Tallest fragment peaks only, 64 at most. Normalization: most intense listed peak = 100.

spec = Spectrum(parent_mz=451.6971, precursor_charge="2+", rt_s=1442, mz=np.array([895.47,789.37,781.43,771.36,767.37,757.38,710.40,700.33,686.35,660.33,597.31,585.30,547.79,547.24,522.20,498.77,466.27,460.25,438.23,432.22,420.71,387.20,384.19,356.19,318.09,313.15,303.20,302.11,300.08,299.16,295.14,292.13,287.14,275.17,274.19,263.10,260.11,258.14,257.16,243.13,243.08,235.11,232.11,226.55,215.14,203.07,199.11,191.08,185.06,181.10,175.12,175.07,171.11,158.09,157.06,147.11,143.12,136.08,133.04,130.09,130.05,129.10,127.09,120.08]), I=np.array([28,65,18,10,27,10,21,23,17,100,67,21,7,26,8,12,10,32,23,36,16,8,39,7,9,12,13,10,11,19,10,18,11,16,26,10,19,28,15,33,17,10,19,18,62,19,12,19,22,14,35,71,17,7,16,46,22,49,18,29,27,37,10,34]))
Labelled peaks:
y1	147.11
y2	275.17
y3	438.23
y4	585.30
y5	700.33
b2	203.07
b3	318.09
y1-H2O	129.10
y1-NH3	130.09
y2-H2O	257.16
y2-NH3	258.14
b2-H2O	185.06
b3-H2O	300.08
a2	175.07
imm(F)	120.08
imm(Y)	136.08
Best hit: DSDFYQK, 0.99
Modifications: none | Formula: C40H55N9O15 | Calculated mass: 901.3818 Da | Share of listed intensity explained: 30% | Protein's organism: Fervidobacterium changbaicum | Stretches of unproven order: D1-S2
Likely also present: VC(+57.02)PTNAIHGEVR [z=3] - y1 175.12, b2 260.11, y2 274.19, y4 460.25, y5 597.31, y6 710.40, y7 781.43, y8 895.47

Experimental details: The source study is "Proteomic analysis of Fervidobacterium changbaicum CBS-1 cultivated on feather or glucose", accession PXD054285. The specimen is from Fervidobacterium changbaicum. Conditions of this sample: strain: CBS-1; genome: CP026721. The proteins had been digested by trypsin. The instrument in this experiment was Orbitrap Exploris 480.